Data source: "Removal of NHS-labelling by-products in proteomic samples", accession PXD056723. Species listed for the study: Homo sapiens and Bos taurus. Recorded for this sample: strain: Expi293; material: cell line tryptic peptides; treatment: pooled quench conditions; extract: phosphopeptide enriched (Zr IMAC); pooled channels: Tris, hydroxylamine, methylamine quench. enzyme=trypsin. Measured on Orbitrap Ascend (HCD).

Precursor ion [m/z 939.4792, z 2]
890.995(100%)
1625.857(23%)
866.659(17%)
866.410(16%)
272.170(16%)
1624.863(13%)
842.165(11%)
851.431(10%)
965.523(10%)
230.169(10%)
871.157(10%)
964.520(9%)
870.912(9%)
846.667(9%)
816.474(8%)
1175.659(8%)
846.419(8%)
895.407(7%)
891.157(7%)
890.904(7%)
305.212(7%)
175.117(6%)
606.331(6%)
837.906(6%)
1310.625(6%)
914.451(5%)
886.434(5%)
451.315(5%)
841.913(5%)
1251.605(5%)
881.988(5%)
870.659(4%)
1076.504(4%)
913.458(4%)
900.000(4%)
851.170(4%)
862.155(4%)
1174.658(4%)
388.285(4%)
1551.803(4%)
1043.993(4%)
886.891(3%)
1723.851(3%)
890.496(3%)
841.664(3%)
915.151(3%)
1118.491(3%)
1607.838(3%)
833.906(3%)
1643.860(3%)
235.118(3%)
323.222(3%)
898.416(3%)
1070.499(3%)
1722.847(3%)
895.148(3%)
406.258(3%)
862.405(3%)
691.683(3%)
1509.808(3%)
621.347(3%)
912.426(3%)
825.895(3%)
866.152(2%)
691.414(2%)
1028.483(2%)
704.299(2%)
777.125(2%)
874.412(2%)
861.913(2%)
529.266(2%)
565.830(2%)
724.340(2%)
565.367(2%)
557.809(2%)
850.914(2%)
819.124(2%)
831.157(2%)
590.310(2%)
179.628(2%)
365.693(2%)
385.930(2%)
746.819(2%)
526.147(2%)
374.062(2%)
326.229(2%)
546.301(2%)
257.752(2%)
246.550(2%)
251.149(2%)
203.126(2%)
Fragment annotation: {"175.117": "y1", "272.170": "y2", "704.299": "y6", "914.451": "y8", "406.258": "b1", "621.347": "b3", "851.431": "b5", "964.520": "b6", "1174.658": "b8", "606.331": "y6-H3PO4", "816.474": "y8-H3PO4", "890.496": "p-H3PO4²⁺", "305.212": "intact tag", "965.523": "b6+i"}
Hits:
- (tmtpro)-TQSTEIPLPPAS(ph)PR (0.90)
Elemental formula: C73[13C]7H134N19[15N]2O28P
Calculated monoisotopic mass: 1876.9620 Da
Mass error: -9.7 ppm
Explained intensity: 17%
Bond coverage: 7 of 13
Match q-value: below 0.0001
Source protein: Serine/threonine-protein kinase WNK3 (WNK3, Q9BYP7)
Protein positions: 1574-1587
Protein's organism: Homo sapiens